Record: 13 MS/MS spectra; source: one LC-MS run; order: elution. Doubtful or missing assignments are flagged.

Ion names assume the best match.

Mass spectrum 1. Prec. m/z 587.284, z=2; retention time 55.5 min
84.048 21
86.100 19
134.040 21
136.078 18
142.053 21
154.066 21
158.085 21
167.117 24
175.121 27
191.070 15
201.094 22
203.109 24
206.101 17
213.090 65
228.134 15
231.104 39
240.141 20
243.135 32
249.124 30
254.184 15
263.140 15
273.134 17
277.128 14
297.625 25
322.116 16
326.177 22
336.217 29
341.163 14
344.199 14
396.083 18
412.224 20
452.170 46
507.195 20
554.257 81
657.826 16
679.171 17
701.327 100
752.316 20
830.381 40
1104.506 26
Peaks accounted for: 175.121 [y_1]; 554.257 [y_4]; 701.327 [y_5]; 830.381 [y_6]; 231.104 [b_2]; 213.090 [b_2-H2O]; 326.177 [b_3-H2O]; 203.109 [a_2]; 84.048 [imm. E-H2O]; 86.100 [imm. L/I]; 136.078 [imm. Y]
Sequences that fit:
  ETLEFESYR (confidence 99%)

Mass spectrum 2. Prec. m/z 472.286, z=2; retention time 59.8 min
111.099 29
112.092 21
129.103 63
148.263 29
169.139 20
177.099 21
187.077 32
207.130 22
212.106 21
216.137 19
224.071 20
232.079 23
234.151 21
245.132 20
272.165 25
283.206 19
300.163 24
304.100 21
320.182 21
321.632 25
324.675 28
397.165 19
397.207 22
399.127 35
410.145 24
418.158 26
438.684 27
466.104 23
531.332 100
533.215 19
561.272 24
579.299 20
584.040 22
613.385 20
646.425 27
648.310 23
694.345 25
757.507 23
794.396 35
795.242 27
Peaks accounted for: 531.332 [y_5]; 757.507 [y_7]; 187.077 [b_2]; 300.163 [b_3]; 245.132 [y_2-NH3]; 272.165 [a_3]
Sequences that fit:
  ADLIVIGSR (confidence 90%)

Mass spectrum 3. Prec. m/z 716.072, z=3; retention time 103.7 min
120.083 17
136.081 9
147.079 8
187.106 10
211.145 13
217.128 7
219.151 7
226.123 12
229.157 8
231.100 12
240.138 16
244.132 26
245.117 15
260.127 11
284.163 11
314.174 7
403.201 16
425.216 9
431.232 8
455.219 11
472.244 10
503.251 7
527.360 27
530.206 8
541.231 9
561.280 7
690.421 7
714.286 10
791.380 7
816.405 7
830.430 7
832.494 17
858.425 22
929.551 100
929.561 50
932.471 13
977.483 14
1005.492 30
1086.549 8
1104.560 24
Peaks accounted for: 527.360 [y_5]; 690.421 [y_6]; 832.494 [y_8]; 929.551 [y_9]; 314.174 [b_3]; 858.425 [b_8]; 1005.492 [b_9]; 503.251 [b_9++]; 1104.560 [b_10]; 1086.549 [b_10-H2O]; 830.430 [a_8]; 211.145 [int(IP)]; 240.138 [int(PAA)]; 244.132 [int(KD)]; 403.201 [int(PAAY)]; 431.232 [int(AYPV)]; 120.083 [imm. F]
Sequences that fit:
  AELSKDDVFVIPAAYPVAIK (confidence 90%)

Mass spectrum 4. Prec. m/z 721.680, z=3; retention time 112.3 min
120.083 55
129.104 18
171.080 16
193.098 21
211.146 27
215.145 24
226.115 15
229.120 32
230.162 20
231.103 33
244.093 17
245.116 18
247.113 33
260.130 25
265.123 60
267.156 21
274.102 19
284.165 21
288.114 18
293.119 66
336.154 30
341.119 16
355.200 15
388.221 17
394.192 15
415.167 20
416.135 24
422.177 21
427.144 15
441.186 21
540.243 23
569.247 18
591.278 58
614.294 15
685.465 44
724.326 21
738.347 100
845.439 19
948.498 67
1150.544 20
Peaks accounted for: 591.278 [y_5]; 738.347 [y_6]; 948.498 [y_8]; 293.119 [b_2]; 129.104 [y_1-H2O]; 422.177 [b_3-H2O]; 569.247 [b_4-H2O]; 265.123 [a_2]; 120.083 [imm. F]
Sequences that fit:
  EYFFLTQGDNPIFSDNQK (confidence 60%)
  another sequence or form (confidence 40%)

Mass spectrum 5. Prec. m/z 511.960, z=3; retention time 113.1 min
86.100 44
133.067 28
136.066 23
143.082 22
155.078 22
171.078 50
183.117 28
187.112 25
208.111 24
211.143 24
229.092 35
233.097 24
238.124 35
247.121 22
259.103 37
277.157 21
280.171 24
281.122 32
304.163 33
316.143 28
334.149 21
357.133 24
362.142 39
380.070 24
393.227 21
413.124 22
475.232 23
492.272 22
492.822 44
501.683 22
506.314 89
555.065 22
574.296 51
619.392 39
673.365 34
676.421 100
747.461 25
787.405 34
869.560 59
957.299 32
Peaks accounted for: 506.314 [y_4]; 619.392 [y_5]; 676.421 [y_6]; 747.461 [y_7]; 475.232 [b_4]; 574.296 [b_5]; 673.365 [b_6]; 787.405 [b_7]; 362.142 [int(VM(ox)D)]
Sequences that fit:
  LVM(ox)DVVNAGIALFR (confidence 99%)

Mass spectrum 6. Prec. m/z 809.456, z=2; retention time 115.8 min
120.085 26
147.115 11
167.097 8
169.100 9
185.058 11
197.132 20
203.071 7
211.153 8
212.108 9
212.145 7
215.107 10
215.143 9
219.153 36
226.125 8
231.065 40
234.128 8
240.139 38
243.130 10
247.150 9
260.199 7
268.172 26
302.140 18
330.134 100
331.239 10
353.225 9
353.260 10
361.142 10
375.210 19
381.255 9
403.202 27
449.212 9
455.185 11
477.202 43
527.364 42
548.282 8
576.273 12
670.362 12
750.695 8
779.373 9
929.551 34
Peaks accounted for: 147.115 [y_1]; 260.199 [y_2]; 331.239 [y_3]; 527.364 [y_5]; 929.551 [y_9]; 231.065 [b_2]; 330.134 [b_3]; 477.202 [b_4]; 576.273 [b_5]; 203.071 [a_2]; 302.140 [a_3]; 449.212 [a_4]; 548.282 [a_5]; 169.100 [int(PA)]; 197.132 [int(PV)]; 215.107 [int(DV)]; 219.153 [int(VF-CO)]; 240.139 [int(PAA)]; 247.150 [int(VF)]; 268.172 [int(PVA)]; 353.225 [int(IPAA)]; 381.255 [int(VIPA)]; 403.202 [int(PAAY)]; 120.085 [imm. F]
Sequences that fit:
  DDVFVIPAAYPVAIK (confidence 99%)

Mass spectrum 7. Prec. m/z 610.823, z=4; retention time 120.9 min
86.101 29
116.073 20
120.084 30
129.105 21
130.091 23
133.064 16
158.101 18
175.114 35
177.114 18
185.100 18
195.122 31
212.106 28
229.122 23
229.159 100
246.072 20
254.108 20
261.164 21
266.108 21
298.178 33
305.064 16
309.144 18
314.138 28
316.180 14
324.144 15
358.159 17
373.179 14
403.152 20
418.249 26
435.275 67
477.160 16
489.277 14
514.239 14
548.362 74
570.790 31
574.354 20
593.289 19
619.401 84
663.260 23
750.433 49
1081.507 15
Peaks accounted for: 175.114 [y_1]; 435.275 [y_3]; 548.362 [y_4]; 619.401 [y_5]; 750.433 [y_6]; 316.180 [b_3]; 418.249 [y_3-NH3]; 298.178 [b_3-H2O]; 373.179 [int(DEK)]
Sequences that fit:
  TTIYDEKNDPILSAEMAIFIR (confidence 90%)

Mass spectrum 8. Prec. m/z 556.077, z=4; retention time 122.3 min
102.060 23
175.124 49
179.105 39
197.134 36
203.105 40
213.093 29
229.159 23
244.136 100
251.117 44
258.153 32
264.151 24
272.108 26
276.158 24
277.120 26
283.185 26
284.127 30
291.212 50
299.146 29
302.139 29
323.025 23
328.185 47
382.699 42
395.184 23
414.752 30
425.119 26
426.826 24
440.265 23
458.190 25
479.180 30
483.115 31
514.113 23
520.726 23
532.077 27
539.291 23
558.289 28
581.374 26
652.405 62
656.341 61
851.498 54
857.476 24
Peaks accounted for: 175.124 [y_1]; 857.476 [y_7]; 581.374 [b_5]; 652.405 [b_6]; 851.498 [b_8]; 264.151 [y_4-H2O++]; 656.341 [y_5-NH3]; 328.185 [y_5-H2O++]; 284.127 [int(AET-H2O)]; 302.139 [int(AET)]
Sequences that fit:
  KPEIIAQAIAETVALQIEQR (confidence 90%)

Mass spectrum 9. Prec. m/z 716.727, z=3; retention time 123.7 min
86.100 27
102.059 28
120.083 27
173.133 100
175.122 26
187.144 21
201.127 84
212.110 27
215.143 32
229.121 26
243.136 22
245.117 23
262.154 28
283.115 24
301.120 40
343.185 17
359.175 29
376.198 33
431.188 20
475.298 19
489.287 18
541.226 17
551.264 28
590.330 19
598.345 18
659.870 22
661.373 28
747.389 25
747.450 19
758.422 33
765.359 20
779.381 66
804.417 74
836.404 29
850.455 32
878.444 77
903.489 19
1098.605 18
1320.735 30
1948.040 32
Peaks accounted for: 475.298 [y_4]; 804.417 [y_7]; 903.489 [y_8]; 747.389 [y_13++]; 1948.040 [y_17]; 201.127 [b_2]; 1098.605 [b_10]; 779.381 [b_14-NH3++]; 173.133 [a_2]; 86.100 [imm. L/I]; 102.059 [imm. E]; 120.083 [imm. F]
Sequences that fit:
  SILDLLKEEGFVDDVQTVK (confidence 90%)

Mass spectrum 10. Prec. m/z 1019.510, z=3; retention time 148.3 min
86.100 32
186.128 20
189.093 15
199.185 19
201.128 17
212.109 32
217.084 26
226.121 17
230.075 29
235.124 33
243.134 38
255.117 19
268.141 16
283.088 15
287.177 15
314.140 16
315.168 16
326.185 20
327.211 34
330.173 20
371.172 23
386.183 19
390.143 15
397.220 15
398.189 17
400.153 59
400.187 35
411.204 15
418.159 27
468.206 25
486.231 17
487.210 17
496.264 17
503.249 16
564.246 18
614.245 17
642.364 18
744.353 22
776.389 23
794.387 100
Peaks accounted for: 397.220 [y_3]; 794.387 [y_6]; 217.084 [b_2]; 418.159 [b_4]; 744.353 [b_7]; 776.389 [y_6-H2O]; 400.153 [b_4-H2O]; 189.093 [a_2]; 315.168 [int(NSL)]; 330.173 [int(SIE)]; 398.189 [int(PHY)]
Sequences that fit:
  TDNSLNVLISSIEMEEGALFVPHYYSK (confidence 60%)
  another sequence or form (confidence 40%)

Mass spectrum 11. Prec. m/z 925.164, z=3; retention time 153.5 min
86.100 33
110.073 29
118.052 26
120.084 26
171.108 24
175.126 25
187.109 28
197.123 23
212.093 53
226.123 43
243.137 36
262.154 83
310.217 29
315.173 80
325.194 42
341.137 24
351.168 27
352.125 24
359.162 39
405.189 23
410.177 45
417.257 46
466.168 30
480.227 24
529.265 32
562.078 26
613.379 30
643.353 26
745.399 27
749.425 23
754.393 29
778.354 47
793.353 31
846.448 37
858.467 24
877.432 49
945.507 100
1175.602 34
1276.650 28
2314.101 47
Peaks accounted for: 417.257 [y_3]; 745.399 [y_6]; 858.467 [y_7]; 945.507 [y_8]; 1175.602 [y_10]; 1276.650 [y_11]; 529.265 [b_6]; 226.123 [b_3-H2O]; 325.194 [b_4-H2O]; 754.393 [b_9-H2O]; 310.217 [int(PVI)]; 315.173 [int(GSVA)]; 359.162 [int(DGSV)]; 613.379 [int(PVIFGV)]; 86.100 [imm. L/I]; 120.084 [imm. F]
Sequences that fit:
  VGSVADGSVPVIFGVITTESIEQAIER (confidence 90%)

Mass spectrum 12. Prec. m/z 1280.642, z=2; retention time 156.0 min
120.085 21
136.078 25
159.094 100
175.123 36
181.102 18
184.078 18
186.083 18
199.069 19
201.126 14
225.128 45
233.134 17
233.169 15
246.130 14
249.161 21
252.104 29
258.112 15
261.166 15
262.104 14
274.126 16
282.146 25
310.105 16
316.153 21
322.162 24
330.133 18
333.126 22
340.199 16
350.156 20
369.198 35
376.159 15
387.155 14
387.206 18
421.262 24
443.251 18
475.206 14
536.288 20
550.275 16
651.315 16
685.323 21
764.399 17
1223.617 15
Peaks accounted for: 175.123 [y_1]; 421.262 [y_3]; 536.288 [y_4]; 651.315 [y_5]; 764.399 [y_6]; 201.126 [b_2]; 387.206 [b_3]; 550.275 [b_4]; 369.198 [b_3-H2O]; 330.133 [int(DDV)]; 443.251 [int(IDTL)]; 120.085 [imm. F]; 136.078 [imm. Y]; 159.094 [imm. W]
Sequences that fit:
  LSWYLFDTQAIDTLELDDVFR (confidence 90%)

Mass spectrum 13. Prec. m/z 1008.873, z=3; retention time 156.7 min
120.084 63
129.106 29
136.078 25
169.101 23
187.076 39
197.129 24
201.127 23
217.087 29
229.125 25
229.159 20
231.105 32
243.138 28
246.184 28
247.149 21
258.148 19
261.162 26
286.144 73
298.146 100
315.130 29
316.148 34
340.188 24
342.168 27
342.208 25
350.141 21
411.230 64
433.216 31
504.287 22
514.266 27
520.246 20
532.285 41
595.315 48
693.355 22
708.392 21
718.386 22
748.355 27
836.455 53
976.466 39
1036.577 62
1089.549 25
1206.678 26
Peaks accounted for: 246.184 [y_2]; 595.315 [y_5]; 708.392 [y_6]; 836.455 [y_8]; 1036.577 [y_10]; 1206.678 [y_12]; 187.076 [b_2]; 286.144 [b_3]; 433.216 [b_4]; 532.285 [b_5]; 748.355 [b_7]; 976.466 [b_9]; 1089.549 [b_10]; 129.106 [y_1-H2O]; 229.159 [y_2-NH3]; 514.266 [b_5-H2O]; 258.148 [a_3]; 504.287 [a_5]; 169.101 [int(PA)]; 201.127 [int(IS)]; 217.087 [int(SE)]; 229.125 [int(EV)]; 243.138 [int(EL)]; 247.149 [int(VF)]; 261.162 [int(LF)]; 298.146 [int(PAE)]; 316.148 [int(VSE)]; 340.188 [int(ELP)]; 342.208 [int(VEL)]; 350.141 [int(YDA)]; 411.230 [int(ELPA)]; 120.084 [imm. F]; 136.078 [imm. Y]
Sequences that fit:
  EGVFVSEVELPAELFATGISLGAIYDAVK (confidence 90%)

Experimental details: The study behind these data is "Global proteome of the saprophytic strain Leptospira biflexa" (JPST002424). The study catalogues the global proteome of the saprophytic spirochete Leptospira biflexa serovar Patoc strain Patoc 1 (Paris). It compares the proteome with that of pathogenic Leptospira interrogans by orthology analysis. The runs are gel sections of SDS-PAGE lanes of L. biflexa protein samples. The sample: organism: Leptospira biflexa; strain: serovar Patoc strain Patoc 1 (Paris); fraction: gel section 11. Enzyme: trypsin. Instrument used: Q Exactive.